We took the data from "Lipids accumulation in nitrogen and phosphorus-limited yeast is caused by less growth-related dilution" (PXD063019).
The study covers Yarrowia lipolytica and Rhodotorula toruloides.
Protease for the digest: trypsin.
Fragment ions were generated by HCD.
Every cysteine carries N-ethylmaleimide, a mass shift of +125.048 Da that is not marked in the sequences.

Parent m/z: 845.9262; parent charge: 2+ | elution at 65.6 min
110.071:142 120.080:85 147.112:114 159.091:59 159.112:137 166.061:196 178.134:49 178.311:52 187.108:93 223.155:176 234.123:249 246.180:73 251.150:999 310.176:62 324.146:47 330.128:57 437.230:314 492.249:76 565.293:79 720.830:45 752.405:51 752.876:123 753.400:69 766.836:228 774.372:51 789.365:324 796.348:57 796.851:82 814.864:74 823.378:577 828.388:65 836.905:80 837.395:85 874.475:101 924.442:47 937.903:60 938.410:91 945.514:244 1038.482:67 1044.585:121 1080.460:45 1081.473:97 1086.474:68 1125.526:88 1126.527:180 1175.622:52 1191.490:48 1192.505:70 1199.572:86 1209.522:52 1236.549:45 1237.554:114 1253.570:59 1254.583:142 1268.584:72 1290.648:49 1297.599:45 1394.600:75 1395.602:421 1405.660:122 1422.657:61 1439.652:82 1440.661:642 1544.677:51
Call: SVVDDMVASNHLLYK - confident
Mods: none | Formula: C74H119N19O24S | Precursor error: -1.0 ppm | Cleavages seen: 9 of 14 | Neutral mass: 1689.838 Da | Order not shown by the fragments: S1-V2, V3-D4, S9-L12
Interpreted peaks: imm(H) 110.071 | y1 147.112 | a2 159.112 | b2 187.108 | y2 310.176 | y13(2+) 752.876 | y7 874.475 | y8 945.514 | y9 1044.585 | y10 1175.622 | b12 1268.584 | y11 1290.648